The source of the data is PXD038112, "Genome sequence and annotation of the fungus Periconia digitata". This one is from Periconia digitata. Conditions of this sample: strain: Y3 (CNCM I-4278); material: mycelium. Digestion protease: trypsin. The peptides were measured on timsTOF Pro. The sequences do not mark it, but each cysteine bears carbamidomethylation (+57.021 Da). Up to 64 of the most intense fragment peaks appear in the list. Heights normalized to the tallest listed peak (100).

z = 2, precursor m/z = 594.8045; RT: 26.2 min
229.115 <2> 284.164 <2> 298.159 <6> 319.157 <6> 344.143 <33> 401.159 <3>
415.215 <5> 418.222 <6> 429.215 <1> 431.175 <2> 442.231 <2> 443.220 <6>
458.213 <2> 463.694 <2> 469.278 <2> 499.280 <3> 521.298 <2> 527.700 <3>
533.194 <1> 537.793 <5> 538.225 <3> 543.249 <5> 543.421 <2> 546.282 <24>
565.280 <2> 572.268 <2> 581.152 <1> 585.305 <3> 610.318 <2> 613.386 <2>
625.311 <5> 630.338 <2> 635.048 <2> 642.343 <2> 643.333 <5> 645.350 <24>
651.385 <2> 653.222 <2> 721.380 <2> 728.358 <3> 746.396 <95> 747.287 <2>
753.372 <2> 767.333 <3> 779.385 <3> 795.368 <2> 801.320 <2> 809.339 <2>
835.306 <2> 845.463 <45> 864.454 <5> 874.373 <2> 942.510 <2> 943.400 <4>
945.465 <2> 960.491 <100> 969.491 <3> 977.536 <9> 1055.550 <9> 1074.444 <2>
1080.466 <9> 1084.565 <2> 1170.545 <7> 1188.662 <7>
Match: DLDVTVQVDGK (confidence 99%)
Modifications: none; Calculated mass: 1187.6034 Da; Precursor mass error: -7.5 ppm; Share of listed intensity explained: 70%; Bonds covered: 7 of 10; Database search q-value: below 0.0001; Organism: Periconia digitata; Order not fixed by the main ion series: D1-L2, D9-K11
Marked peaks: y3 at 319.157, y4 at 418.222, y5 at 546.282, y6 at 645.350, y7 at 746.396, y8 at 845.463, y9 at 960.491, b2 at 229.115, b3 at 344.143, y10-H2O at 1055.550, b6-H2O at 625.311, b7-H2O at 753.372, int(DVTV) at 415.215